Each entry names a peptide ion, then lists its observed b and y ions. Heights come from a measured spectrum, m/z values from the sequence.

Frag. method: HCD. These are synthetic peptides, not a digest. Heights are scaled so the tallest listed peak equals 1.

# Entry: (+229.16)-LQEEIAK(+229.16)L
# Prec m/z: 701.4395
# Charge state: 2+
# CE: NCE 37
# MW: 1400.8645
n;质荷比;相对强度;归属
1;343.254;1.00;b1
2;729.398;0.59;b4
3;635.892;0.57;b7 2+
4;471.313;0.50;b2
5;560.397;0.45;y3
6;842.482;0.38;b5
7;489.360;0.36;y2
8;1059.625;0.35;y7
9;600.355;0.31;b3
10;931.566;0.31;y6
11;913.519;0.27;b6
12;802.524;0.23;y5
13;673.481;0.22;y4
$$$$

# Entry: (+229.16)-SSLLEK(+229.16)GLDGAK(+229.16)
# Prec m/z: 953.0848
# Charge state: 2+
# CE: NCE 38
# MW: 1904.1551
n;质荷比;相对强度;归属
1;504.334;1.00;y3
2;1401.835;0.37;b9
3;701.421;0.31;b9 2+
4;517.318;0.28;b3
5;789.467;0.28;y6
6;376.276;0.27;y1
7;759.445;0.21;b5
8;630.402;0.20;b4
9;404.234;0.19;b2
10;573.866;0.15;y7 2+
11;619.361;0.14;y4
12;317.202;0.12;b1
13;1116.703;0.12;b6
14;1146.725;0.11;y7
15;794.987;0.09;y11 2+
16;694.929;0.07;y9 2+
17;1173.724;0.07;b7
18;1275.767;0.07;y8
19;447.313;0.06;y2
20;751.471;0.06;y10 2+
21;1286.808;0.06;b8
22;638.387;0.05;y8 2+
23;732.445;0.05;y5
24;1388.851;0.05;y9
25;1529.894;0.05;b11
26;729.932;0.04;b10 2+
27;765.451;0.04;b11 2+
28;1501.935;0.04;y10
29;558.855;0.03;b6 2+
30;587.366;0.03;b7 2+
31;1458.857;0.03;b10
32;643.908;0.02;b8 2+
33;1588.967;0.02;y11
$$$$

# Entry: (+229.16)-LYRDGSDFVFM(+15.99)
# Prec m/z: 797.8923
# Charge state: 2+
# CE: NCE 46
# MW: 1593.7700
n;质荷比;相对强度;归属
1;518.767;1.00;b7 2+
2;166.053;0.28;y1
3;1036.526;0.24;b7
4;343.254;0.16;b1
5;506.318;0.10;b2
6;313.122;0.08;y2
7;592.301;0.04;b8 2+
8;662.419;0.03;b3
9;777.446;0.03;b4
10;461.253;0.02;b6 2+
11;641.835;0.02;b9 2+
12;921.499;0.02;b6
13;1183.594;0.02;b8
14;417.737;0.01;b5 2+
$$$$

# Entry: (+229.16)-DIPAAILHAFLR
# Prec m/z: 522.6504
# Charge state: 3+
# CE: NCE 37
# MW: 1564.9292
n;质荷比;相对强度;归属
1;697.408;1.00;b5
2;643.367;0.73;y5
3;506.309;0.55;y4
4;626.371;0.50;b4
5;458.281;0.49;b2
6;322.187;0.45;y5 2+
7;756.452;0.38;y6
8;810.492;0.36;b6
9;435.271;0.17;y3
10;175.119;0.15;y1
11;923.576;0.13;b7
12;345.197;0.12;b1
13;378.729;0.08;y6 2+
14;869.536;0.08;y7
15;555.334;0.05;b3
16;696.416;0.05;b11 2+
17;940.573;0.05;y8
18;530.821;0.04;b8 2+
19;288.203;0.03;y2
20;566.340;0.03;b9 2+
21;1011.610;0.03;y9
22;554.835;0.02;y10 2+
23;1108.663;0.02;y10
24;470.790;0.01;y8 2+
$$$$

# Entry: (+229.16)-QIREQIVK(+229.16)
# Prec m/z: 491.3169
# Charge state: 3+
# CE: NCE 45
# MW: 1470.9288
n;质荷比;相对强度;归属
1;376.276;1.00;y1
2;358.229;0.64;b1
3;475.344;0.61;y2
4;471.313;0.28;b2
5;442.761;0.21;b5 2+
6;588.428;0.17;y3
7;314.211;0.13;b3 2+
8;756.457;0.13;b4
9;378.732;0.07;b4 2+
10;845.529;0.06;y5
11;884.515;0.06;b5
12;499.303;0.05;b6 2+
13;716.487;0.05;y4
14;548.837;0.03;b7 2+
$$$$